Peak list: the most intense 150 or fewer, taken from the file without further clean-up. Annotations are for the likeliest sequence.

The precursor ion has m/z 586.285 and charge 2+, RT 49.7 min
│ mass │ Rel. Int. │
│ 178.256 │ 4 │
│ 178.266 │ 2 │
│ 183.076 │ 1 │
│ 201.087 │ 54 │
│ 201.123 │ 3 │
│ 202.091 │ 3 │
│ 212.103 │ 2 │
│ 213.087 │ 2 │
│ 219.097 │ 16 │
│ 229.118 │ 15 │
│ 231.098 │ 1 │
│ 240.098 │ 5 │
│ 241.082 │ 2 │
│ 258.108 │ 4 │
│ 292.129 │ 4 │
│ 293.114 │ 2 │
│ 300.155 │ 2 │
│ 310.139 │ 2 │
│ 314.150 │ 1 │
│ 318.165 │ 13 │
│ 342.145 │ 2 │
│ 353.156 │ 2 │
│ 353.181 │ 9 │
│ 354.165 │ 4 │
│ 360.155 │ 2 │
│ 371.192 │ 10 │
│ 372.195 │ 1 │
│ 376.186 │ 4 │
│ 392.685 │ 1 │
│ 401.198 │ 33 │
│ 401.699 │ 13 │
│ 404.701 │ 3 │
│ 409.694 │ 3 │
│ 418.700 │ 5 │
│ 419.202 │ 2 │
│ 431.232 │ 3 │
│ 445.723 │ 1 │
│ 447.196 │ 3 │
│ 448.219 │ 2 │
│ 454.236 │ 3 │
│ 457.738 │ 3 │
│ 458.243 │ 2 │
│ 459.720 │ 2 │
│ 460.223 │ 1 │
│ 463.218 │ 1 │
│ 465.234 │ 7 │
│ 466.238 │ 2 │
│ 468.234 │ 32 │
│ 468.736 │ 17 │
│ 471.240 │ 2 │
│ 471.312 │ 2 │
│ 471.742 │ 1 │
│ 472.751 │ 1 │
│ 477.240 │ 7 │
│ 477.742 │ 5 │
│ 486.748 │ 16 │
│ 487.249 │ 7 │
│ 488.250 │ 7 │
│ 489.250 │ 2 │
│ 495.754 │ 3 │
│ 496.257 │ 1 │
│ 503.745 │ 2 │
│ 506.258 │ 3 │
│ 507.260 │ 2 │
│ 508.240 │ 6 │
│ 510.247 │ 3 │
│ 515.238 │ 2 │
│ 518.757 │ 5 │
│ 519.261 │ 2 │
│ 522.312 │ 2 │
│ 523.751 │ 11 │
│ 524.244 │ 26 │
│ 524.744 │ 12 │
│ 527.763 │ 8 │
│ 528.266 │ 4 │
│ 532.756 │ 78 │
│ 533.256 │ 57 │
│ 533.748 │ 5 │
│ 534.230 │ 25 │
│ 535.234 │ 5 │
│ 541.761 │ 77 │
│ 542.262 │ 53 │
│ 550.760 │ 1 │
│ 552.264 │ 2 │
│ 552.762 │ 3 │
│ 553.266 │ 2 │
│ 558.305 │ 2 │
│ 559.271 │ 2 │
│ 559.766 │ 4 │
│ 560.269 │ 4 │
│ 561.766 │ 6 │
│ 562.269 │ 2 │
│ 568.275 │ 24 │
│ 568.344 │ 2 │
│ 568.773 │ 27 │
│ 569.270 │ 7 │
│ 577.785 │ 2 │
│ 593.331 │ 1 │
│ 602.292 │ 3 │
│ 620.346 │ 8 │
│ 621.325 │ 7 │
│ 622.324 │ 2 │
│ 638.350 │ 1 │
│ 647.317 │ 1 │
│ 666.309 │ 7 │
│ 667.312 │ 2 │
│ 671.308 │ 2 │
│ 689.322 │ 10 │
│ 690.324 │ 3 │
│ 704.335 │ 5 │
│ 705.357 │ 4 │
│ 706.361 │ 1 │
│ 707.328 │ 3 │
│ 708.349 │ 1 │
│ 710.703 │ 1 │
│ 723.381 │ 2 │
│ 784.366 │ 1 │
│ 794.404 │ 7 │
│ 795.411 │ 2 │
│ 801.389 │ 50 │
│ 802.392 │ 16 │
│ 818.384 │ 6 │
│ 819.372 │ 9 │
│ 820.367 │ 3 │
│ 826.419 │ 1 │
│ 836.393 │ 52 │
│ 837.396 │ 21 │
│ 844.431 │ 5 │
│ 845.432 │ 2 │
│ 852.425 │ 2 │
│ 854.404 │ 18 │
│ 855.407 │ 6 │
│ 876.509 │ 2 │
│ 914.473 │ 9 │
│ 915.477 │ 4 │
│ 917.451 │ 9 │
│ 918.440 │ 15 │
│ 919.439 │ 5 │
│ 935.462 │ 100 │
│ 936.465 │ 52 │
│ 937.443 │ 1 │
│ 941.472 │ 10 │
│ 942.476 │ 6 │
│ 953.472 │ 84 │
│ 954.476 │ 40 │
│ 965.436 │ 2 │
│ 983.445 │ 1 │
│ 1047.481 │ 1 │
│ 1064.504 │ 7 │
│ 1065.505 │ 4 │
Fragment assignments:
219.097	y(2)
318.165	y(3)
465.234	y(4)
552.264	y(5)
666.309	y(6)
794.404	y(7)
941.472	y(8)
471.240	y(8)^2
231.098	b(2)
506.258	b(4)
854.404	b(7)
953.472	b(8)
477.240	b(8)^2
541.761	b(9)^2
201.087	y(2)-H2O
300.155	y(3)-H2O
213.087	b(2)-H2O
360.155	b(3)-H2O
488.250	b(4)-H2O
602.292	b(5)-H2O
689.322	b(6)-H2O
836.393	b(7)-H2O
418.700	b(7)-H2O^2
935.462	b(8)-H2O
468.234	b(8)-H2O^2
1064.504	b(9)-H2O
532.756	b(9)-H2O^2
201.123	int. VE-CO
229.118	int. VE
376.186	int. FVE
448.219	int. NSFV
463.218	int. SFVE
202.091	y(2)-H2O 13C
419.202	b(7)-H2O^2 13C
466.238	y(4) 13C
468.736	b(8)-H2O^2 13C
471.742	y(8)^2 13C
477.742	b(8)^2 13C
489.250	b(4)-H2O 13C
507.260	b(4) 13C
533.256	b(9)-H2O^2 13C
542.262	b(9)^2 13C
667.312	y(6) 13C
690.324	b(6)-H2O 13C
795.411	y(7) 13C
837.396	b(7)-H2O 13C
855.407	b(7) 13C
936.465	b(8)-H2O 13C
942.476	y(8) 13C
954.476	b(8) 13C
1065.505	b(9)-H2O 13C
Peptide matches:
1. ETFKNSFVEA (99%)
Modifications: none
Monoisotopic mass: 1170.5557 Da
Share of listed intensity explained: 62%
Bond coverage: 8 of 9
From protein: All-trans-retinol 13,14-reductase (RETSAT, Q6NUM9)
Taxon: Homo sapiens
Probable second peptide in the scan: QELPGLSHQY [z=2] - b(2) 258.108, y(2) 310.139, b(3) 371.192, y(3) 447.196, y(4) 534.230, b(6) 638.350, y(5) 647.317, y(6) 704.335, y(7) 801.389, y(8) 914.473

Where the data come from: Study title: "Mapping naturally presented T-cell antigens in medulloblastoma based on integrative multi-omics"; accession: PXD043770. The sample is from Homo sapiens. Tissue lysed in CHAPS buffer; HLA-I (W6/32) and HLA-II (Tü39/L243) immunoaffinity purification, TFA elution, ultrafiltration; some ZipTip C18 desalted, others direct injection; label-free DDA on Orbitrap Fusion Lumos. Conditions of this sample: material: brain tumor tissue; clinical group: medulloblastoma; extract: HLA class I immunoprecipitation (W6/32). The peptides were analyzed without enzymatic digestion. Mass spectrometer: Orbitrap Fusion Lumos. Fragmentation method: CID.